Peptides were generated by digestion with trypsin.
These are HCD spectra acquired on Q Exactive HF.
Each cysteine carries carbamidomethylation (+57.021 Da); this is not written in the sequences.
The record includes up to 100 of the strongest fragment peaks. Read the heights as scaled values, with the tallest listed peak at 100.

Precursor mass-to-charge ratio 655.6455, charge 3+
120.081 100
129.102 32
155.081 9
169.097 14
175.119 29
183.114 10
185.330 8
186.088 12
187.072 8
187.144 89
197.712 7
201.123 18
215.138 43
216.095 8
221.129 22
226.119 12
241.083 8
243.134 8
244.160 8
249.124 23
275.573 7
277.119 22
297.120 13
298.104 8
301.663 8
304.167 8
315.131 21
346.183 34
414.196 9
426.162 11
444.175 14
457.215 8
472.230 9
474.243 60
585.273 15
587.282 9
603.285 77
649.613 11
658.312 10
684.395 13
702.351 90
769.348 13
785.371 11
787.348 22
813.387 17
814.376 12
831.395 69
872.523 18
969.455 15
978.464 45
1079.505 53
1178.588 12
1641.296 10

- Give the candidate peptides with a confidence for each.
  TLEEGQEVTFEVEQGNR, probability 99%

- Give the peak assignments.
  [(120.08, "immonium F"), (702.35, "y6"), (187.14, "a2"), (603.29, "y5"), (831.40, "y7"), (474.24, "y4"), (1079.51, "y9"), (978.46, "y8"), (215.14, "b2"), (346.18, "y3"), (175.12, "y1"), (249.12, "int. TF"), (221.13, "int. TF-28"), (787.35, "b7"), (277.12, "int. FE"), (315.13, "int. EGQ"), (201.12, "int. VT"), (813.39, "y7-18"), (585.27, "y5-18"), (969.46, "b9-18"), (444.18, "int. EEGQ"), (297.12, "int. EGQ-18"), (186.09, "int. GQ"), (814.38, "y7-17"), (1178.59, "y10"), (183.11, "int. VT-18"), (658.31, "b6"), (414.20, "int. GQEV"), (457.22, "y4-17"), (243.13, "int. LE"), (187.07, "int. EG")]

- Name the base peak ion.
  Assignment for m/z 120.081: immonium F, i.e. the immonium ion of phenylalanine.